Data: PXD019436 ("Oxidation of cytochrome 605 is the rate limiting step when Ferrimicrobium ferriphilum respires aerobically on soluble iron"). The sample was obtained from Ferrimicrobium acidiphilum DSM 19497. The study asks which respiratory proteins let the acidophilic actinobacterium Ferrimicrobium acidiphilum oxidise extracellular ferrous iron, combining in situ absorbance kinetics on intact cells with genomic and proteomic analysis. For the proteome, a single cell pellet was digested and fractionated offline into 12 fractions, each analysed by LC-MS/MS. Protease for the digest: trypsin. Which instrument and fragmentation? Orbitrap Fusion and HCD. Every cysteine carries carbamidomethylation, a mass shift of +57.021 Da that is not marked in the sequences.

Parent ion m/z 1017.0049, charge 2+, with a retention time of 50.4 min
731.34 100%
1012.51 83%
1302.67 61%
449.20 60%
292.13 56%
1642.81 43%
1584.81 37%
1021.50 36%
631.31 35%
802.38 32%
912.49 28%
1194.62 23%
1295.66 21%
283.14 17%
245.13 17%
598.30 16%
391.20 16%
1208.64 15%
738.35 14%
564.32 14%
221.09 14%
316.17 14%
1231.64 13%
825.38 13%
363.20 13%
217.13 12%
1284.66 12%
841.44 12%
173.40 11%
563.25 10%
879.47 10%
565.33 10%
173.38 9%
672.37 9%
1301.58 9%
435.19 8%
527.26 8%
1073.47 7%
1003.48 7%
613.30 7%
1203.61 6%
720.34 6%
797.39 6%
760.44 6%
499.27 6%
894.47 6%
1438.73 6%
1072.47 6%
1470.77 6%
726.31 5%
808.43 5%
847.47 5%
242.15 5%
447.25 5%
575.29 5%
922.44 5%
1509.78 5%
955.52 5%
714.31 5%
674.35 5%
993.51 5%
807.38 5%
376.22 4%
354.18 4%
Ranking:
  GYAVPSYSPVPLAPANPFAD 99%
Mods: none | Elemental formula: C96H137N21O28 | Theoretical neutral mass: 2031.9942 Da | Error: +0.5 ppm | Bonds covered: 12 of 19 | From protein: Periplasmic oligopeptide-binding protein (oppA, A0A0D8FXN5) | Protein's organism: Ferrimicrobium acidiphilum | Neutral mass: 2031.995 Da | Specificity: one end was not made by the enzyme
Identified fragments: 217.13 int. PF-CO, 221.09 b2, 245.13 int. PF, 283.14 int. PAN, 292.13 b3, 316.17 int. PFA, 354.18 int. APAN, 363.20 a4, 391.20 b4, 435.19 int. PSYS, 449.20 y4, 527.26 int. PANPF, 563.25 y5, 564.32 int. PLAPAN, 575.29 b6, 598.30 int. PANPFA, 631.31 int. PSYSPV, 714.31 y7-NH3, 720.34 b7-H2O, 731.34 y7, 738.35 b7, 797.39 a8, 802.38 y8, 807.38 b8-H2O, 825.38 b8, 922.44 b9, 1003.48 b10-H2O, 1012.51 y10, 1021.50 b10, 1208.64 y12, 1231.64 b12, 1284.66 b13-H2O, 1295.66 y13, 1302.67 b13, 1470.77 b15, 1584.81 b16, 1642.81 y16